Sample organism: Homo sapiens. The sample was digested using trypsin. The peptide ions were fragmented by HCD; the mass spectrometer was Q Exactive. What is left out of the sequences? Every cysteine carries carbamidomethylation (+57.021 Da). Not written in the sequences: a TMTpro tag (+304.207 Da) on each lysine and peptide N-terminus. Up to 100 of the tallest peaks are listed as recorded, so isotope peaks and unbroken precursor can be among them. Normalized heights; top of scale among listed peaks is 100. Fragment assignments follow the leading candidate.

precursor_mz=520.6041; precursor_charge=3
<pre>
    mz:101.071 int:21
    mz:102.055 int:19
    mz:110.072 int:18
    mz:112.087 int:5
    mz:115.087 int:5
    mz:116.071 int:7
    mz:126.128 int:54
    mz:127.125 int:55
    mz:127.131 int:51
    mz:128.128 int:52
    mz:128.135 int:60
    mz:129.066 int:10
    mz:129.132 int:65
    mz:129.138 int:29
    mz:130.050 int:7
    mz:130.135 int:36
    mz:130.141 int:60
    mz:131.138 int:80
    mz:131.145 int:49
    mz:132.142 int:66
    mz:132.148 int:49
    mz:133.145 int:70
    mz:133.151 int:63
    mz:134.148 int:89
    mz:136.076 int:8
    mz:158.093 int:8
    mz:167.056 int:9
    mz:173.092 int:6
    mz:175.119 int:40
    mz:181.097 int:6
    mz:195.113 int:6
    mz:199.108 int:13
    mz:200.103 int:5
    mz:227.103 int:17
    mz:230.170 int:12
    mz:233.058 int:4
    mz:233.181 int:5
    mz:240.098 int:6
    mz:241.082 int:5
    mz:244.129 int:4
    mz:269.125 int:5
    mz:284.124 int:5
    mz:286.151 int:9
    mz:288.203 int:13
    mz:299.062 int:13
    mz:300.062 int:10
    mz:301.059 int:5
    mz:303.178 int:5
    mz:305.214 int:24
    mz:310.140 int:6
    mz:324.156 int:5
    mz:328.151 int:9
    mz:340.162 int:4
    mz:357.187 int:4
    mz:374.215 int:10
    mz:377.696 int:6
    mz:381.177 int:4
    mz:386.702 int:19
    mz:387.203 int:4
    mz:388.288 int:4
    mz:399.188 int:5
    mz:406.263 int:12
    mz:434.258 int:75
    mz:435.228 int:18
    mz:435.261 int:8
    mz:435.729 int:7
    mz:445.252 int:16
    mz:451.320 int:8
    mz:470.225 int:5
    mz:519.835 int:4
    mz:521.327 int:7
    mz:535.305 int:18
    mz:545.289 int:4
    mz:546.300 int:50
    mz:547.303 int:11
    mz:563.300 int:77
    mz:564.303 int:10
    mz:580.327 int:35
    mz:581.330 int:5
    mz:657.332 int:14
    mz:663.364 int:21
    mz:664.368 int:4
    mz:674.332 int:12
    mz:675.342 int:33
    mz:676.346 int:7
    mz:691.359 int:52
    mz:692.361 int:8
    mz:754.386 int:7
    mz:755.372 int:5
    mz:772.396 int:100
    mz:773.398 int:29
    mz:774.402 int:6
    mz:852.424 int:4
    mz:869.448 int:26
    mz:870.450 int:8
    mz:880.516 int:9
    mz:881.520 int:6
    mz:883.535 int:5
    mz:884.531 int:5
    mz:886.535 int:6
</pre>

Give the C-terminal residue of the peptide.
Arginine (R)

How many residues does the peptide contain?
The peptide has 11 residues.

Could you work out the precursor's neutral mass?
1558.790 Da [(m/z − 1.00728) × 3].

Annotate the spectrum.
{"772.396": "y7", "134.148": "tag reporter", "131.138": "tag reporter", "563.300": "b2", "434.258": "b1", "133.145": "tag reporter", "132.142": "tag reporter", "129.132": "tag reporter", "133.151": "tag reporter", "130.141": "tag reporter", "128.135": "tag reporter", "127.125": "tag reporter", "126.128": "tag reporter", "691.359": "b3", "128.128": "tag reporter", "127.131": "tag reporter", "546.300": "y5", "132.148": "tag reporter", "131.145": "tag reporter", "175.119": "y1", "130.135": "tag reporter", "675.342": "y6", "129.138": "tag reporter", "773.398": "y7 iso1", "869.448": "y8", "305.214": "cleaved tag", "101.071": "immonium Q", "663.364": "a3", "102.055": "immonium E", "386.702": "y7^2", "435.228": "y8^2", "535.305": "a2", "227.103": "internal PE", "445.252": "y4", "657.332": "y6-H2O", "199.108": "internal PE-CO", "674.332": "b3-NH3", "406.263": "a1", "547.303": "y5 iso1", "564.303": "b2 iso1", "374.215": "y3", "286.151": "y2-NH3", "328.151": "internal PET", "435.261": "b1 iso1", "692.361": "b3 iso1", "158.093": "y1-NH3", "870.450": "y8 iso1", "435.729": "y8^2 iso1", "754.386": "y7-H2O", "676.346": "y6 iso1", "195.113": "internal PP", "377.696": "y7-H2O^2", "310.140": "internal PET-H2O", "173.092": "internal TA", "774.402": "y7 iso2", "200.103": "internal AQ", "755.372": "y7-NH3", "324.156": "internal PPE", "399.188": "internal PETA", "470.225": "internal PETAA", "303.178": "y2", "112.087": "immonium R-NH3", "357.187": "y3-NH3", "244.129": "internal TAA", "664.368": "a3 iso1", "387.203": "y7^2 iso1", "545.289": "b2-H2O", "852.424": "y8-NH3"}

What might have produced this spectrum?
EEQPPETAAQR
ID confidence: 99%